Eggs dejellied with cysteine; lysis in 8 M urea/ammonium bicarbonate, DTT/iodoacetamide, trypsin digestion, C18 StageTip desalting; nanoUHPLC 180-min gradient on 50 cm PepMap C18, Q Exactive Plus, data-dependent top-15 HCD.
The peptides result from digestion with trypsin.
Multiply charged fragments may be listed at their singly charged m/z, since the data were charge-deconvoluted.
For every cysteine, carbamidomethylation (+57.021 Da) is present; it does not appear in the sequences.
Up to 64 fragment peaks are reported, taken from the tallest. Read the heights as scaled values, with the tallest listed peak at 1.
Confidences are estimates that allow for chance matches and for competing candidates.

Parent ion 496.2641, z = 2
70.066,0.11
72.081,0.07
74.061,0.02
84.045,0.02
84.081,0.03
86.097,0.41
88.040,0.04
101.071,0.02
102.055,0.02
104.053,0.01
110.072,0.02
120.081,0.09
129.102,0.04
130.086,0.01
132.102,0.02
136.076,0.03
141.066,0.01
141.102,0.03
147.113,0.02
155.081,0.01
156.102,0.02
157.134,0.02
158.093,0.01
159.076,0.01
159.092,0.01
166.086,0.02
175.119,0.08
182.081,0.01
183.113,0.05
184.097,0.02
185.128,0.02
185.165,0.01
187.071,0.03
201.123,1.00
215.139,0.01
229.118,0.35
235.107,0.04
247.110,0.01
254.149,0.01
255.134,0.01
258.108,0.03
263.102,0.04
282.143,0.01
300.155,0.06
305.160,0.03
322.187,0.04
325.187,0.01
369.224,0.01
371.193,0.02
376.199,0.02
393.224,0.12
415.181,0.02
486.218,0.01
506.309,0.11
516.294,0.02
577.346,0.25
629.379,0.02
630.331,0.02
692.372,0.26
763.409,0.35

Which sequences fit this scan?
DLADALAFR
Match probability: 0.99

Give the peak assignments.
  86.097 imm(L/I)
  88.040 a1
  120.081 imm(F)
  157.134 int(LA-CO)
  158.093 y1-NH3
  159.076 int(AD-CO)
  175.119 y1
  185.128 int(LA)
  187.071 int(AD)
  201.123 a2
  229.118 b2
  258.108 int(ADA)
  282.143 b3-H2O
  300.155 b3
  305.160 y2-NH3
  322.187 y2
  371.193 int(LADA)
  376.199 y3-NH3
  393.224 y3
  415.181 b4
  486.218 b5
  506.309 y4
  577.346 y5
  692.372 y6
  763.409 y7